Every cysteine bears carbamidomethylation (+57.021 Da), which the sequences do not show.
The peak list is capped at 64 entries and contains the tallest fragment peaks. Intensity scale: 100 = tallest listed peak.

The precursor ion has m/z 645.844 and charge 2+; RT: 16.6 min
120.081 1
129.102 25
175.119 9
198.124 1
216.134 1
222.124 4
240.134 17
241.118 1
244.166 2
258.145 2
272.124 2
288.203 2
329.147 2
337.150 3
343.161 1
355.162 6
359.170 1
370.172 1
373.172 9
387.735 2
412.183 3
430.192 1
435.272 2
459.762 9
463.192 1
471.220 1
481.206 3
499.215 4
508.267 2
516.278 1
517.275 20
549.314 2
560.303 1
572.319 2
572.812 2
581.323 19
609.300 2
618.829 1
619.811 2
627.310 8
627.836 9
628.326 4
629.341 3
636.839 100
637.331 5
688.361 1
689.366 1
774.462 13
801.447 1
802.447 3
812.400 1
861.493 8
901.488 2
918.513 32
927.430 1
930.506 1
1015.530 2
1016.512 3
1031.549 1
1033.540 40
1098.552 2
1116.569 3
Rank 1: EKDGSKPNFLR, 99%
PTMs: none
Elemental formula: C56H91N17O18
Monoisotopic mass: 1289.6728 Da
Share of listed intensity explained: 81%
Bond coverage: 9 of 10
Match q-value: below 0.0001
Observed mass: 1289.673 Da
Stretches of unproven order: K6-P7
Peak annotations: immonium F 120.081, y1 175.119, int(SK-H2O) 198.124, int(SK) 216.134, b2-H2O 240.134, b2-NH3 241.118, b2 258.145, y2 288.203, b3-H2O 355.162, int(PNF) 359.170, b3 373.172, y6(2+) 387.735, b4-H2O 412.183, b4 430.192, y3 435.272, y8(2+) 459.762, b5-H2O 499.215, y9-H2O(2+) 508.267, y9(2+) 517.275, y4 549.314, y10-H2O(2+) 572.319, y10-NH3(2+) 572.812, y10(2+) 581.323, b6-H2O 627.310, y5-NH3 629.341, parent-H2O(2+) 636.839, parent-NH3(2+) 637.331, y6 774.462, y7 861.493, y8-NH3 901.488, y8 918.513, y9-H2O 1015.530, y9-NH3 1016.512, y9 1033.540, b10-H2O 1098.552, b10 1116.569

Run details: Organism of origin: Lathyrus oleraceus. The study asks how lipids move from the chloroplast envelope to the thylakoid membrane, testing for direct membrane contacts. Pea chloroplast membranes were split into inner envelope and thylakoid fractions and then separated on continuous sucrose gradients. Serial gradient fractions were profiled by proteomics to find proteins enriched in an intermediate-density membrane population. Pea chloroplasts were lysed, and membranes were separated on discontinuous then continuous sucrose gradients. Fractions were TCA-precipitated, gel-loaded and digested in-gel with trypsin. Peptides were run by nano-LC-MS/MS on a CSH C18 column with an Orbitrap Eclipse and searched with Mascot. The proteins were cleaved with trypsin. Analysis was carried out on Orbitrap Eclipse.